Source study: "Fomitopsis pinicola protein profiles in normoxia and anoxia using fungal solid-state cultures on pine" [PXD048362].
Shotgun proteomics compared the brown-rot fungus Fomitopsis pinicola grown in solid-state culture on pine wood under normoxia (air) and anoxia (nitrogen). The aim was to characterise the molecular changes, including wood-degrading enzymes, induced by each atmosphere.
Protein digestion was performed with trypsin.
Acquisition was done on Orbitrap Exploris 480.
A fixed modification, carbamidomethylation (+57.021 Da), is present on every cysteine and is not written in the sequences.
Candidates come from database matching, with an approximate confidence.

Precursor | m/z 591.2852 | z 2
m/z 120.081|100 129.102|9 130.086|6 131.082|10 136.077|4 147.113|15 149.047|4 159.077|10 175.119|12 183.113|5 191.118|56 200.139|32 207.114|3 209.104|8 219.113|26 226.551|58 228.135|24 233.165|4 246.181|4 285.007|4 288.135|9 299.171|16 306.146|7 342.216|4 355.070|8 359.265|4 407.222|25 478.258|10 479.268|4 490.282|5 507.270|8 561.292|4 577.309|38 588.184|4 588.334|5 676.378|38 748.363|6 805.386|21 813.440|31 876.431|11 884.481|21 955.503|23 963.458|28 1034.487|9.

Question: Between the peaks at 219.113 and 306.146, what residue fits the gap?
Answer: The step is 87.033; serine (S) has residue mass 87.032 and matches it.

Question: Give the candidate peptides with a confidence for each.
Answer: FASAGCDNLVK
How sure: 0.99

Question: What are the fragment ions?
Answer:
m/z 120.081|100 [imm(F)] 129.102|9 [y1-H2O] 130.086|6 [y1-NH3] 131.082|10 [internal-AS-CO] 136.077|4 [n/a] 147.113|15 [y1] 149.047|4 [n/a] 159.077|10 [internal-AS] 175.119|12 [n/a] 183.113|5 [n/a] 191.118|56 [a2] 200.139|32 [internal-NL-CO] 207.114|3 [n/a] 209.104|8 [n/a] 219.113|26 [b2] 226.551|58 [n/a] 228.135|24 [internal-NL] 233.165|4 [n/a] 246.181|4 [y2] 285.007|4 [n/a] 288.135|9 [b3-H2O] 299.171|16 [n/a] 306.146|7 [b3] 342.216|4 [n/a] 355.070|8 [n/a] 359.265|4 [y3] 407.222|25 [n/a] 478.258|10 [n/a] 479.268|4 [n/a] 490.282|5 [n/a] 507.270|8 [n/a] 561.292|4 [n/a] 577.309|38 [n/a] 588.184|4 [n/a] 588.334|5 [y5] 676.378|38 [n/a] 748.363|6 [y6] 805.386|21 [y7] 813.440|31 [n/a] 876.431|11 [y8] 884.481|21 [n/a] 955.503|23 [n/a] 963.458|28 [y9] 1034.487|9 [y10].

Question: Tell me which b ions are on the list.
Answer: b2 and b3.

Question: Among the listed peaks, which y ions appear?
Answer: y1, y2, y3, y5, y6, y7, y8, y9 and y10.

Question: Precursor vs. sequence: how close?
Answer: Using the theoretical m/z of 591.2846, one obtains an error of +1.0 ppm.

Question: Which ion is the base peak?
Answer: The annotation at m/z 120.081 is imm(F), which stands for the immonium ion of phenylalanine.